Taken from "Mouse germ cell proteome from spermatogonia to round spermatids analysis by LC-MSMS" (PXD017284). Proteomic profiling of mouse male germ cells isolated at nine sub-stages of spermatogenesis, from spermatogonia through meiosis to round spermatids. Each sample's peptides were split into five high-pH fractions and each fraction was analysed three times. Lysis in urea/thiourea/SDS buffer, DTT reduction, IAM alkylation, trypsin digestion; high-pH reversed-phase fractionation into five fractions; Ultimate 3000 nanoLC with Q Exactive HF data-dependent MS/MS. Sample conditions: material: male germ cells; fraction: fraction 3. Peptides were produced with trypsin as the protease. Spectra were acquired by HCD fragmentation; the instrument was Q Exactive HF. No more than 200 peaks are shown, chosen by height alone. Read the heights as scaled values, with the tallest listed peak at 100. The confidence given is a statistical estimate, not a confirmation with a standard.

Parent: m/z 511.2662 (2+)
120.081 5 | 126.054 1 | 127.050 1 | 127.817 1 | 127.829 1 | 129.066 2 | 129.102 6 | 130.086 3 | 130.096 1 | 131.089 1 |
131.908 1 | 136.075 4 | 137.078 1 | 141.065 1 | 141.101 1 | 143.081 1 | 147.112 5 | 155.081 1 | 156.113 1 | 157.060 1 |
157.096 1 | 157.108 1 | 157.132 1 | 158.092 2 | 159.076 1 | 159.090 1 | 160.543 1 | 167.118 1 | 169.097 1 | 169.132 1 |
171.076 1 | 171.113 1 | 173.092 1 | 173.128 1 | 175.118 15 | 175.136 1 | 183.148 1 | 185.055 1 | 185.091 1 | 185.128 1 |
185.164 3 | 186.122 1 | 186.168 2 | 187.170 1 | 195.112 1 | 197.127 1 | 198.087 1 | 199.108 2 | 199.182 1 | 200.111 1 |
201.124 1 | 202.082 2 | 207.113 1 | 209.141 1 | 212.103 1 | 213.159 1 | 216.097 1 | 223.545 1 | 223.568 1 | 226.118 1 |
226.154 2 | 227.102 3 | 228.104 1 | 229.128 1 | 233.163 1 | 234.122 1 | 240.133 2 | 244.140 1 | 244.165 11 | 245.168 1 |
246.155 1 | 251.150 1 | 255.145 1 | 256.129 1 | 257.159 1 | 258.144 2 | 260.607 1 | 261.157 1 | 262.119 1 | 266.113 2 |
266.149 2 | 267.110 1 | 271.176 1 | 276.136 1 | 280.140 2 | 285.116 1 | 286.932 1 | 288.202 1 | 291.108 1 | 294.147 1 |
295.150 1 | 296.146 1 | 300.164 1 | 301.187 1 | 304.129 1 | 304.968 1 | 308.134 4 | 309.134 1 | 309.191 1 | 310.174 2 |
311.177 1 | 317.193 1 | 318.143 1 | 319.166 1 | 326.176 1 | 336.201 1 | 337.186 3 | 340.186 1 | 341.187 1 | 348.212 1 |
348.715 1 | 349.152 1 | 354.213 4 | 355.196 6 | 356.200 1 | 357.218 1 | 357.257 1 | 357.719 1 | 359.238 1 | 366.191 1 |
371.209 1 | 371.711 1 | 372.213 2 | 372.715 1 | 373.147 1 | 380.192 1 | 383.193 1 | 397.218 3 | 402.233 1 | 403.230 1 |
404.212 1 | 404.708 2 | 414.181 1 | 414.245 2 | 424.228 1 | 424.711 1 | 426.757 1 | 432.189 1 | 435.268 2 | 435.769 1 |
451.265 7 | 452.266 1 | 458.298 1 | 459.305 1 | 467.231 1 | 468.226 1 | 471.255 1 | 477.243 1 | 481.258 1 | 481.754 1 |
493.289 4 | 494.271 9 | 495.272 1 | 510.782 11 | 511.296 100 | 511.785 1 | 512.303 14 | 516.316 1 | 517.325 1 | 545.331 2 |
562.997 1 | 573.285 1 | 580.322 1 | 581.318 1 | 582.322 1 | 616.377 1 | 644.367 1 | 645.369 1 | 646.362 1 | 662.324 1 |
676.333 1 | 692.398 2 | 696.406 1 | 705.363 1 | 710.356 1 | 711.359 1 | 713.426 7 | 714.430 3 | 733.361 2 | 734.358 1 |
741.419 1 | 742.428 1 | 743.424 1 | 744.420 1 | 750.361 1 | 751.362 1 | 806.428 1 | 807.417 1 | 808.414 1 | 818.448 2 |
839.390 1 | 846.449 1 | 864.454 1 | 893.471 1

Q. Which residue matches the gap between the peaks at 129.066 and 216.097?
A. The step is 87.031; serine (S) has residue mass 87.032 and matches it.

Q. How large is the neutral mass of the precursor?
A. In daltons, 1020.518, from (m/z − 1.00728) × 2.

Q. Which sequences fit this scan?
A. GASNFSTLPK
How sure: near certain
Also possible: nothing close

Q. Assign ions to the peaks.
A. 120.081 [F immonium] | 129.066 [b(2)] | 129.102 [y(1)-H2O] | 130.086 [y(1)-NH3] | 131.089 [y(1)-NH3 isotope] | 147.112 [y(1)] | 198.087 [b(3)-H2O] | 216.097 [b(3)] | 226.154 [y(2)-H2O] | 244.165 [y(2)] | 245.168 [y(2) isotope] | 458.298 [y(4)] | 459.305 [y(4) isotope] | 545.331 [y(5)] | 692.398 [y(6)] | 806.428 [y(7)] | 893.471 [y(8)]

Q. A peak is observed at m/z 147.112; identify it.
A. m/z 147.112 is due to y(1), that is, the last residue (K), charge 1+.

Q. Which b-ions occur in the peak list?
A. b2 and b3.

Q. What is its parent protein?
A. Ubiquitin carboxyl-terminal hydrolase 15 (Usp15, Q8R5H1), residues 231 to 240.